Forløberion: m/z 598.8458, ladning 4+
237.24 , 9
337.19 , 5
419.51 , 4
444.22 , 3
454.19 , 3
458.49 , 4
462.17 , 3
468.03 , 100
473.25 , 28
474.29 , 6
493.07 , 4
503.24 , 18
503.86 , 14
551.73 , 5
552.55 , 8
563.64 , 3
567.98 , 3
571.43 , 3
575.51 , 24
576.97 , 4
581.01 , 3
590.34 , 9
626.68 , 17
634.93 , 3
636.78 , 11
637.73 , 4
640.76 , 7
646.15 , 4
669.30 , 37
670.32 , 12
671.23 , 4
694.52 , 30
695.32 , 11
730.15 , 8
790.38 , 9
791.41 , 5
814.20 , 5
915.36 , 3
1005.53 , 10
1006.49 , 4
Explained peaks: 473.25 y2, 237.24 y2^2+, 814.20 y15^2+, 669.30 b5, 468.03 y7^2+ or b8^2+, 503.24 y8^2+ or b9^2+, 636.78 b12-H2O^2+ or y11-H2O^2+, 694.52 y12^2+ or b13^2+, 1005.53 y8 or b9, 474.29 y2 isotope, 670.32 b5 isotope
Interpretation: [TMT6plex]-AEPAAPPAAPSTPAPPPAVPK[TMT6plex] (99%)
Formula: C105[13C]8H180N24[15N]2O30 | Monoisotopic mass: 2391.3568 Da | Matched intensity: 60% | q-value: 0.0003 | From protein: Protein PRRC2A (PRRC2A, P48634) | Protein positions: 506-526 | Observed mass: 2391.354 Da | Residues the ladder does not order: A1-A5, P7-V19, P20-K21

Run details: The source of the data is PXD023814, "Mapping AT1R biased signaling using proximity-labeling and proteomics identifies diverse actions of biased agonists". The sample comes from Homo sapiens. Sample details: material: cells (streptavidin-enriched proximity-labeled proteins); genotype: doxycycline-inducible AT1R-APEX overexpression; extract: biotin-streptavidin enrichment; method: TMT multiplexed labeling, Orbitrap. Proteins were subjected to digestion with trypsin. Ions fragmented via CID. Fragment masses are of low resolution, good to about 0.5 m/z.